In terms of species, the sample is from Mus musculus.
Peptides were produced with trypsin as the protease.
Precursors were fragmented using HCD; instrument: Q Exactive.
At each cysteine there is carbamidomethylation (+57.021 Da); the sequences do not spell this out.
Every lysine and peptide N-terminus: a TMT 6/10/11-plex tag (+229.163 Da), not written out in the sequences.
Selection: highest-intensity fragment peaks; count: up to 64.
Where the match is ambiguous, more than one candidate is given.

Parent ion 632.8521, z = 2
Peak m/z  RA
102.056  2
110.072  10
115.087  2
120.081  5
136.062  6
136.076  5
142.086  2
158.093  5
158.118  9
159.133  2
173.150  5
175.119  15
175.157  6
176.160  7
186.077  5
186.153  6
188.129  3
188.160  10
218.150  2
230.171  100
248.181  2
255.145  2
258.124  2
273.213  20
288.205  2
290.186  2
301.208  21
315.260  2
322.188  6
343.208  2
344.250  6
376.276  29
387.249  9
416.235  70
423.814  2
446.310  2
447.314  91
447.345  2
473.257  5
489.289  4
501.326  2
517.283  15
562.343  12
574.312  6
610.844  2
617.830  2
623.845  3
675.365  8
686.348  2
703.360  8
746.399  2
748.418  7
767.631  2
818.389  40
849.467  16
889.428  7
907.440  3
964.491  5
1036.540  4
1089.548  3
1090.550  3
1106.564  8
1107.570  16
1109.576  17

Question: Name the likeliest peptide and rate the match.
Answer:
#1 ADTWDAK: almost certain, 99%

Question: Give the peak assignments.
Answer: 230.171 -> whole tag | 273.213 -> a1 | 301.208 -> b1 | 376.276 -> y1 | 416.235 -> b2 | 447.314 -> y2 | 489.289 -> a3 | 517.283 -> b3 | 562.343 -> y3 | 623.845 -> prec-H2O++ | 675.365 -> a4 | 703.360 -> b4 | 748.418 -> y4 | 818.389 -> b5 | 849.467 -> y5 | 889.428 -> b6 | 964.491 -> y6

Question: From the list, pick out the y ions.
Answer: y1, y2, y3, y4, y5 and y6.

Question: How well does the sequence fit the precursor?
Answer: The calculated m/z comes out at 632.8505, for an error of +2.5 ppm.

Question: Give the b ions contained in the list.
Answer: b1, b2, b3, b4, b5 and b6.